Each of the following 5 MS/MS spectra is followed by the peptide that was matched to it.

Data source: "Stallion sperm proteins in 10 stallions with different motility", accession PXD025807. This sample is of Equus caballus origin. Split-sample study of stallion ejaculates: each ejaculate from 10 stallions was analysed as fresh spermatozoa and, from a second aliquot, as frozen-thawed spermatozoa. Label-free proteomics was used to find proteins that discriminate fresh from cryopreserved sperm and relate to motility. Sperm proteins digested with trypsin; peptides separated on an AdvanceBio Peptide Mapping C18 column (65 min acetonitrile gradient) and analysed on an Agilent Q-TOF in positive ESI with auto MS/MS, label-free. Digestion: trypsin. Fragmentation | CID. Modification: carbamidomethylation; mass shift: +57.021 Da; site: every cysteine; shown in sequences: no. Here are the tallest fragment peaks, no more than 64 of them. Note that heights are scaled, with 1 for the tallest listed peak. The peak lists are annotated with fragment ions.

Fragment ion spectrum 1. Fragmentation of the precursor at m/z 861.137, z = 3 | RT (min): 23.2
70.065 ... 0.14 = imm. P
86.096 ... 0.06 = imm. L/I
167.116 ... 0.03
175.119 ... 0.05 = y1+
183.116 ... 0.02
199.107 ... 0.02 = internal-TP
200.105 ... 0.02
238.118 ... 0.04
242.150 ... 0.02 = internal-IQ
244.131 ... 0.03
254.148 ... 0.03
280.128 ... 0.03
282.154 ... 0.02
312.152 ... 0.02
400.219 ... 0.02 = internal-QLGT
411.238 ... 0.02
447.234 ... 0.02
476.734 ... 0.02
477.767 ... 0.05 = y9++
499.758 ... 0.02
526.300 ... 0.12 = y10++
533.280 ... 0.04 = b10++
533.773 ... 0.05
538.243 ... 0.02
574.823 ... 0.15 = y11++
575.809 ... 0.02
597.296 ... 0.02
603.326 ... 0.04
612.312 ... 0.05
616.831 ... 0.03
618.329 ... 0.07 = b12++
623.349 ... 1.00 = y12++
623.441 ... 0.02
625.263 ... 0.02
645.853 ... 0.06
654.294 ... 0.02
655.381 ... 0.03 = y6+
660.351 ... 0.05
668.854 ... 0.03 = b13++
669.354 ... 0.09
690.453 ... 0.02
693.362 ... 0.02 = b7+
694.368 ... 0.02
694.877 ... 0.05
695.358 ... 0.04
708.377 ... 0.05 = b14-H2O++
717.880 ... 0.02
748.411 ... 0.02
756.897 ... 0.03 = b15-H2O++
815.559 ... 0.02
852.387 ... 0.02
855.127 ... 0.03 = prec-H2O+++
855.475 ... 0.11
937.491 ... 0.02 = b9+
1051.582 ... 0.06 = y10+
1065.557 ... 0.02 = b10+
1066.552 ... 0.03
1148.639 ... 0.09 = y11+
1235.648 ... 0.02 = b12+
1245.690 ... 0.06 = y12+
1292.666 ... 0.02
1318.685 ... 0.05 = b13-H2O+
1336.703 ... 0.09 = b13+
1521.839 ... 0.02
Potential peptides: {"IGSNALHMIQLGTPPPPTTQALPAR": 0.90}
Theoretical neutral mass: 2580.3846 Da | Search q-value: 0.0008 | Stretches of unproven order: I1-H7, M8-I9, L11-G12, P17-T19, Q20-A24

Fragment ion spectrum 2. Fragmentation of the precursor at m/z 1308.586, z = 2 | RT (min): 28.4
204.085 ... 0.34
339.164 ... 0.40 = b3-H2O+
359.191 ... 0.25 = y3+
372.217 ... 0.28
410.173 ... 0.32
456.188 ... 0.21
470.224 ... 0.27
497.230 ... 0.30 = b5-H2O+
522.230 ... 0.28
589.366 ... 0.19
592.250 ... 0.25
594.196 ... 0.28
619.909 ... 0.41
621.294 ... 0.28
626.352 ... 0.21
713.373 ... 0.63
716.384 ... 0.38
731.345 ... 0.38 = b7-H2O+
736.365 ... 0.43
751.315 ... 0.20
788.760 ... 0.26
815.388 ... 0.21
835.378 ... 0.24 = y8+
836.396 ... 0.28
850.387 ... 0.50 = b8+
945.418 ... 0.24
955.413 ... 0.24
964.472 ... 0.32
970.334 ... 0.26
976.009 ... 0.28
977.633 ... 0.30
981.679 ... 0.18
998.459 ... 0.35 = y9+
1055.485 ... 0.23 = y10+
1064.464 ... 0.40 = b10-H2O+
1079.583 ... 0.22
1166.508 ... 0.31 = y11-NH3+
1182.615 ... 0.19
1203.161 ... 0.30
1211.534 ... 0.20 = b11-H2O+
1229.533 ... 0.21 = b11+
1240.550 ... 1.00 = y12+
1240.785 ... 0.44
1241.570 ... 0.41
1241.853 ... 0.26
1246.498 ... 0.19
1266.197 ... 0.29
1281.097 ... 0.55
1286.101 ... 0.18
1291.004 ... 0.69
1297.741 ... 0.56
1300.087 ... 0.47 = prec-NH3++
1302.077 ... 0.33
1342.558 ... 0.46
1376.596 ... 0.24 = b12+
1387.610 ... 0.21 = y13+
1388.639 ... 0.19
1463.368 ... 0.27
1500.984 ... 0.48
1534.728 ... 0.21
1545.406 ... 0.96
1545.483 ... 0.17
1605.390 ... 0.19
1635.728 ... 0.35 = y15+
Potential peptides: {"QIDASSFTMTFFGQGYSQGFGPDK": 0.90}
Theoretical neutral mass: 2615.1639 Da | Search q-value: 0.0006 | Stretches of unproven order: Q1-T8, T10-F11, G13-Q14, S17-G21, P22-K24

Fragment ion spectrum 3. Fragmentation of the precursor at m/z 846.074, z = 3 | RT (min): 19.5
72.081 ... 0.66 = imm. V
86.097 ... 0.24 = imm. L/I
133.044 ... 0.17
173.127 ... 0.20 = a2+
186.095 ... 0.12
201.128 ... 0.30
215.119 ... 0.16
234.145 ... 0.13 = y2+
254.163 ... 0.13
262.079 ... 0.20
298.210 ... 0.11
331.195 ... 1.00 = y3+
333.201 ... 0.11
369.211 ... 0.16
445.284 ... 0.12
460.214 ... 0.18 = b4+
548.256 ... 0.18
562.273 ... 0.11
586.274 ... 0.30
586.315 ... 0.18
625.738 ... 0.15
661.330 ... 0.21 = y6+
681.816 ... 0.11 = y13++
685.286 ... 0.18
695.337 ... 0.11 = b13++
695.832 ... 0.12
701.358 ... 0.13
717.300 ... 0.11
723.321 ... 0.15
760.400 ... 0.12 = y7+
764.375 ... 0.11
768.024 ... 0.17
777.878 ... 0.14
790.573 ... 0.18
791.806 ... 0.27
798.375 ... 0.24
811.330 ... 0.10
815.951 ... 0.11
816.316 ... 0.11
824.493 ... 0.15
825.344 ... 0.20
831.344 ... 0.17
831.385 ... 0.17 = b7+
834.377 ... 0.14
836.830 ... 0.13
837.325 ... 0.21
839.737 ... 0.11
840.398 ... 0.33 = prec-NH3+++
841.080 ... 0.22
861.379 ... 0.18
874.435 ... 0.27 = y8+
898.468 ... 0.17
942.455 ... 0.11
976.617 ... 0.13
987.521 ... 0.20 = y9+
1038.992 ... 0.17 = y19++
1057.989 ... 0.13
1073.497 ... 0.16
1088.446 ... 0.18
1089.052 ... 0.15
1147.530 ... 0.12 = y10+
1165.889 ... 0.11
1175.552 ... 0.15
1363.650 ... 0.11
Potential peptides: {"TVCVEKNETLGGTCLNVGCIPSK": 0.90}
Theoretical neutral mass: 2535.2131 Da | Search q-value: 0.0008 | Stretches of unproven order: T1-V4, E5-N7, E8-L10, G11-T13, G18-I20, S22-K23

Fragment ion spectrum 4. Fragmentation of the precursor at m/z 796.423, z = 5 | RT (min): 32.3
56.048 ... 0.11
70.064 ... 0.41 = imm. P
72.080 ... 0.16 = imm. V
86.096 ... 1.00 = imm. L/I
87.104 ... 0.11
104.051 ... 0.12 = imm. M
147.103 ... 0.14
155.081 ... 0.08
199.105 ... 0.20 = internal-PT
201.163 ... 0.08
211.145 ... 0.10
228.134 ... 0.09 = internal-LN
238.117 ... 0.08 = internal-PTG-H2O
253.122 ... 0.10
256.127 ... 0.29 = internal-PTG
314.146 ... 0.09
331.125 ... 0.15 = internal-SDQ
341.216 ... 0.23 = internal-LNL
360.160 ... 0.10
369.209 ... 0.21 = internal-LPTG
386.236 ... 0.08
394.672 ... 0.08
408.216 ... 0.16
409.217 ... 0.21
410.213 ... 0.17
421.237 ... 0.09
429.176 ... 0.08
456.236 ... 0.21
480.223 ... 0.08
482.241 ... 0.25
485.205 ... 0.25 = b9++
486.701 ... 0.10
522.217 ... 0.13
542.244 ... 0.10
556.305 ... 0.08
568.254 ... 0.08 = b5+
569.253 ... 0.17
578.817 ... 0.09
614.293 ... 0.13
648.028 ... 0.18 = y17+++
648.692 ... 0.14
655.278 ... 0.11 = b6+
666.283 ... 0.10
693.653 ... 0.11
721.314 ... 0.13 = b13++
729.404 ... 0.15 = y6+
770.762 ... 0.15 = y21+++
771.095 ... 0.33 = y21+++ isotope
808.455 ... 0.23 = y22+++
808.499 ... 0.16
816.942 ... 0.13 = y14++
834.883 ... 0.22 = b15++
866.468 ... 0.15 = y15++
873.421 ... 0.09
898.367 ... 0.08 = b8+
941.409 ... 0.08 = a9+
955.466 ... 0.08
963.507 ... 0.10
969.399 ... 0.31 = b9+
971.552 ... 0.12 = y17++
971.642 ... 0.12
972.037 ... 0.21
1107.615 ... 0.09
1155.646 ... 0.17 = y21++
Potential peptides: {"HLEGMSDQAIMDLNLPTGIPIVYELDAALKPTKPMR": 0.90}
Theoretical neutral mass: 3977.0465 Da | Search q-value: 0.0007 | Stretches of unproven order: H1-M5, D7-Q8, I10-L13, P16-I19, P20-I21, Y23-K30, P31-R36

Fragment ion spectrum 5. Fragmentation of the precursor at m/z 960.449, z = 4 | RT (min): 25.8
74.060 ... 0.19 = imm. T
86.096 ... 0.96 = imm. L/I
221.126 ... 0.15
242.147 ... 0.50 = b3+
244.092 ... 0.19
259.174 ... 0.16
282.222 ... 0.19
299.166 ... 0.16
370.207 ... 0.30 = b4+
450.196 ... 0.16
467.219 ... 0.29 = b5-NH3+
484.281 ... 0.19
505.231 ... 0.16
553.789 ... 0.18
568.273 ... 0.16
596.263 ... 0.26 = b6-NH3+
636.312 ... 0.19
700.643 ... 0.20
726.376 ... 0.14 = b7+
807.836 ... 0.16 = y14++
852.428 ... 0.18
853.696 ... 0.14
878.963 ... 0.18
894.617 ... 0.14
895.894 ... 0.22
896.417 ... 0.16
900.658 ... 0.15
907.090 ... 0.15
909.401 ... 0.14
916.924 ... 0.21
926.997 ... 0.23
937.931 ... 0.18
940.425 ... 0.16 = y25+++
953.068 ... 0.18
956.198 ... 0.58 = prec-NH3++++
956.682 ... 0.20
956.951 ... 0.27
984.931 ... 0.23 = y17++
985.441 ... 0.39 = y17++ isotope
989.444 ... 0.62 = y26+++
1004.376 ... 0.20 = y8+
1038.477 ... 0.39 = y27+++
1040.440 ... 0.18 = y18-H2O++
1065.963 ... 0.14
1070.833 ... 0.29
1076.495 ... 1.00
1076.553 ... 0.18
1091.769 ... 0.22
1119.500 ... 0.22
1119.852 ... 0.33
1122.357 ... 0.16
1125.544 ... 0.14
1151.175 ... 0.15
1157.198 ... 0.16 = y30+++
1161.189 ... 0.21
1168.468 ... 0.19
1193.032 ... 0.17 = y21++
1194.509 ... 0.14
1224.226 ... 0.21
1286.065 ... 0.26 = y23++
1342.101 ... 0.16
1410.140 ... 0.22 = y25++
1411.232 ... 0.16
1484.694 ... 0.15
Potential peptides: {"AGLQNELFFTFSVSSIEPEKGPKPCADHNCESSR": 0.90}
Theoretical neutral mass: 3837.7727 Da | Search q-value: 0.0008 | Stretches of unproven order: A1-L3, N5-L7, T10-F11, S12-V13, S14-E17, P18-K20, G21-A26, D27-R34